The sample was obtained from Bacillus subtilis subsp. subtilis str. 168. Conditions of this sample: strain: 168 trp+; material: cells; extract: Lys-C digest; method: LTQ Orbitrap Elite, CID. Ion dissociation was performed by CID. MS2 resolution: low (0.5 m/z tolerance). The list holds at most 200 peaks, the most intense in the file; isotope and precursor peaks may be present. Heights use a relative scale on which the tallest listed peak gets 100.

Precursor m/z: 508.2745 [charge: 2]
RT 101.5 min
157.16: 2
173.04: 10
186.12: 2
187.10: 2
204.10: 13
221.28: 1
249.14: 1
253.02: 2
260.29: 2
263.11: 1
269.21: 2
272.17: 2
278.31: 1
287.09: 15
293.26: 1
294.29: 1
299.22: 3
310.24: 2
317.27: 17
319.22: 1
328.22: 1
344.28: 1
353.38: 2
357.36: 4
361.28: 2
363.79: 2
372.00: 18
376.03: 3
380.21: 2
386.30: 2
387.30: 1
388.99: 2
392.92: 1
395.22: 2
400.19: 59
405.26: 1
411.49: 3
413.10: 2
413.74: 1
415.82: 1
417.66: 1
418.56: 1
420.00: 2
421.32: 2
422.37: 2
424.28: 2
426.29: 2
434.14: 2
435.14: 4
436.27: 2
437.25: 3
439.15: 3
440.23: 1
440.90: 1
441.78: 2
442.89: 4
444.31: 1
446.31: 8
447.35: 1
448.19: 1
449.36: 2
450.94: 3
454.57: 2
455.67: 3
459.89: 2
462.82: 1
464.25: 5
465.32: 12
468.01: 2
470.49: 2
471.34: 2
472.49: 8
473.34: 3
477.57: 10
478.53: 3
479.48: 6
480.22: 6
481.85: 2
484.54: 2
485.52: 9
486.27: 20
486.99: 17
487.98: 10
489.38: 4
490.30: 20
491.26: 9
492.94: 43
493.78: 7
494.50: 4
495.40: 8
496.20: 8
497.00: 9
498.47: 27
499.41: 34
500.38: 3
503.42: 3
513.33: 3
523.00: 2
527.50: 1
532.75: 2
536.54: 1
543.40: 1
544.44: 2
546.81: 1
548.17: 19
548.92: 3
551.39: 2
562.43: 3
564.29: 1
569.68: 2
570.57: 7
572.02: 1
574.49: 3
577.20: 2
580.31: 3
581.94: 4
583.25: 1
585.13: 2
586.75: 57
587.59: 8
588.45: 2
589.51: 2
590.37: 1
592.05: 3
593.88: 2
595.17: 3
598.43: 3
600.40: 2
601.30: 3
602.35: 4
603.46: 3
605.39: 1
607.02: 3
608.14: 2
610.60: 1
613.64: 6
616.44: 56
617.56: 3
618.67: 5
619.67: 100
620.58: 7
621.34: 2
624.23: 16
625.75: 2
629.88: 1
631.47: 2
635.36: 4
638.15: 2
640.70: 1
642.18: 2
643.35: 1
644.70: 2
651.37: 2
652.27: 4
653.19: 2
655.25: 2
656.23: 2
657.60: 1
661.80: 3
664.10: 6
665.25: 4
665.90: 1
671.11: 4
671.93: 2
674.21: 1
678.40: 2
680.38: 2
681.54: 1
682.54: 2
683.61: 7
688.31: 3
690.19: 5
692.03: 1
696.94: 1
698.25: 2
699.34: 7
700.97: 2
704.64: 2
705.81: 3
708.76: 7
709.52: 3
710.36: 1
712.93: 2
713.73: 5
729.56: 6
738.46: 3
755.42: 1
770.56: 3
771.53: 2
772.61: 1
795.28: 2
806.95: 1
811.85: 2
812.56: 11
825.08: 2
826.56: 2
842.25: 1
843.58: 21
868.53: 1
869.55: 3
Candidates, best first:
1) (carb)-ENLLGEIGK (confidence 0.90)
Modifications: carbamylation on the N-terminus
Mass error: -0.1 ppm
Matched intensity: 28%
Bonds covered: 8 of 8
Source protein: Probable acyl-CoA dehydrogenase (fadE, O32176)
Location: 245-253
Protein's organism: Bacillus subtilis
Measured neutral mass: 1014.534 Da
Fragment annotation: 173.04 b1, 186.12 y2-H2O, 187.10 y2-NH3, 204.10 y2, 287.09 b2, 299.22 y3-H2O, 317.27 y3, 400.19 b3, 446.31 y4, 447.35 y4+i, 486.27 y5-NH3, 496.20 b4-NH3, 499.41 parent-H2O(2+), 513.33 b4, 598.43 y6-H2O, 616.44 y6, 617.56 y6+i, 699.34 b6, 729.56 y7, 812.56 b7, 843.58 y8, 869.55 b8